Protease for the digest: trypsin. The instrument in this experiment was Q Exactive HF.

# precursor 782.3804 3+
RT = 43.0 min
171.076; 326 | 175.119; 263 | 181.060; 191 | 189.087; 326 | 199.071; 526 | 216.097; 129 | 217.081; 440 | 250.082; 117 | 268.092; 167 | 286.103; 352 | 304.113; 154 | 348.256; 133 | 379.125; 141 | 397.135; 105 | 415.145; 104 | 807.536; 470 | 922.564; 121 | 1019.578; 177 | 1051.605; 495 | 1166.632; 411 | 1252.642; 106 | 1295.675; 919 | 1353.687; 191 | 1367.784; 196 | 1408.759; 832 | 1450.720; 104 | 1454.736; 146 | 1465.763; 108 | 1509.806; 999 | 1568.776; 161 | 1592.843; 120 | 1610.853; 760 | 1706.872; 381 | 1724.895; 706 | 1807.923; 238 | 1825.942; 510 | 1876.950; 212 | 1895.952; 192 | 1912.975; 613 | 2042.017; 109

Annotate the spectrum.
m/z 175.119: y1
m/z 189.087: a2
m/z 199.071: b2-H2O
m/z 216.097: int TN
m/z 217.081: b2
m/z 286.103: b3-H2O
m/z 304.113: b3
m/z 415.145: b4-H2O
m/z 807.536: y4
m/z 922.564: y5
m/z 1051.605: y6
m/z 1166.632: y7
m/z 1295.675: y8
m/z 1408.759: y9
m/z 1509.806: y10
m/z 1592.843: y11-H2O
m/z 1610.853: y11
m/z 1706.872: y12-H2O
m/z 1724.895: y12
m/z 1807.923: y13-H2O
m/z 1825.942: y13
m/z 1895.952: y14-NH3
m/z 1912.975: y14
m/z 2042.017: y15

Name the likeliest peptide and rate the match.
ESSESTNTTIEDEDTK(tmtpro)VR - firm

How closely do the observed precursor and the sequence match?
Error -0.4 ppm vs. calculated m/z 782.3807.

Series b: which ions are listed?
b2 and b3.

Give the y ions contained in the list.
y1, y4, y5, y6, y7, y8, y9, y10, y11, y12, y13, y14 and y15.